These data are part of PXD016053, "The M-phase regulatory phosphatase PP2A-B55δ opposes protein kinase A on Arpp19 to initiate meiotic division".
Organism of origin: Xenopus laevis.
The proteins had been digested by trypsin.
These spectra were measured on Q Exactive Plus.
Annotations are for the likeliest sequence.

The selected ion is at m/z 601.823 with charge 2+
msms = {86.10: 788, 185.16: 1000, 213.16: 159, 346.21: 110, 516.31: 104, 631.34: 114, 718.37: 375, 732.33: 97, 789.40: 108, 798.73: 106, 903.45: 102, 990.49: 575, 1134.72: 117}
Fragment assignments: {"a2": 185.16, "imm L/I": 86.10, "y11": 990.49, "y8": 718.37, "b2": 213.16, "y7": 631.34, "y4": 346.21, "y9": 789.40, "y6": 516.31, "y10": 903.45}
Potential peptides:
* IVSNASDAVAGAK (99%)
Mods: none | Molecular formula: C50H87N15O19 | Share of listed intensity explained: 91% | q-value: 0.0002 | Neutral mass: 1201.631 Da | Order not shown by the fragments: I1-V2, A8-V9, A10-K13